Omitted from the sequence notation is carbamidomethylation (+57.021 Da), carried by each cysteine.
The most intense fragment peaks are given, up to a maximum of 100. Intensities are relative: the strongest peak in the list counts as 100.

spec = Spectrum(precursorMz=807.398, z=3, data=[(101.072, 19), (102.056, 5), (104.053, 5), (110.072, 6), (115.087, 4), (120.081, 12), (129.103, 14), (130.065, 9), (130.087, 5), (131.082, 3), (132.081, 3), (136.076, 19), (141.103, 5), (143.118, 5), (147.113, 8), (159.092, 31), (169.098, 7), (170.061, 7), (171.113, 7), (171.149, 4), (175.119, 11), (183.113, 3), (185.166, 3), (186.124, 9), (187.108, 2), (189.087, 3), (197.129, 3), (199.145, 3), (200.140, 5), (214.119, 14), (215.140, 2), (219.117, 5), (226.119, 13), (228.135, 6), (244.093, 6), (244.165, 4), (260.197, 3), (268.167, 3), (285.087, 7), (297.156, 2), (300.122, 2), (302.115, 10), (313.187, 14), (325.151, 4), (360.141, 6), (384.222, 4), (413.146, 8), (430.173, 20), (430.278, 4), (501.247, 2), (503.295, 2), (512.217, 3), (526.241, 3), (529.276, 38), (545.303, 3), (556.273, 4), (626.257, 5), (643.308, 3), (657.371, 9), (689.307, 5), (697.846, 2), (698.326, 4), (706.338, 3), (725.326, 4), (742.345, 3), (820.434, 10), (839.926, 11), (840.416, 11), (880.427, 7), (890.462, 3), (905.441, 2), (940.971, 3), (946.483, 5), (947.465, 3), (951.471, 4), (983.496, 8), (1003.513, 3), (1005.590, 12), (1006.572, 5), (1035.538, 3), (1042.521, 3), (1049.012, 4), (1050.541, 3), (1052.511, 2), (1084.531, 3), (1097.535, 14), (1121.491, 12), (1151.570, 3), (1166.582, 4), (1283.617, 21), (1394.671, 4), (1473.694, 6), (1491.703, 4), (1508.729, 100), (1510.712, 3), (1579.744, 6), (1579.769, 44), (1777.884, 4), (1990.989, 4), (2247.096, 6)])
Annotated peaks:
mz,ion
175.119,y1
529.276,y4
657.371,y5
820.434,y6
983.496,y7
1097.535,y8
1283.617,y9
706.338,y10++
1508.729,y11
1579.769,y12
839.926,y13++
1777.884,y14
946.483,y15++
1990.989,y16
302.115,b2
430.173,b3
742.345,b6
1394.671,y10-NH3
1491.703,y11-NH3
413.146,b3-NH3
512.217,b4-NH3
626.257,b5-NH3
725.326,b6-NH3
141.103,int(AP-CO)
143.118,int(VA-CO)
169.098,int(AP)
171.113,int(VA)
171.149,int(VV-CO)
186.124,int(VN-CO)
199.145,int(VV)
200.140,int(QV-CO)
214.119,int(VN)
226.119,int(PQ)
228.135,int(QV)
244.093,int(DQ)
268.167,int(VAP)
297.156,int(APQ)
313.187,int(VNV)
384.222,int(NVVA)
526.241,int(PQWN)
689.307,int(PQWNY)
101.072,immonium Q
102.056,immonium E
136.076,immonium Y
159.092,immonium W
Peptide: WDQVNVVAPQWNYYKPQER
Posterior probability: 0.99
Mods: none; Chemical formula: C112H158N30O31; Calculated monoisotopic mass: 2419.1709 Da; Backbone bonds with an ion: 15 of 18; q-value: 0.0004; Protein match: Probable eukaryotic initiation factor 4A (Tb08.29O9.160, Q580H2); Species: Trypanosoma brucei; Measured neutral mass: 2419.172 Da; Residues whose order the peaks leave open: W1-D2, P16-E18

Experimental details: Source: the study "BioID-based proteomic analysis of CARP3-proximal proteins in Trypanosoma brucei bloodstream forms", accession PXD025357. Source species: Trypanosoma brucei. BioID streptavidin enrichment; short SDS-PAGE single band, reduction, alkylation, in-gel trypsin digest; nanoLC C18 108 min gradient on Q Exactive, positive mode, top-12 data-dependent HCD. Sample conditions: material: cells; time: bloodstream form. The proteins had been digested by trypsin. Spectra were acquired on Q Exactive. Peaks come from MaxQuant's processed lists, in which most multiply charged fragments are given as 1+.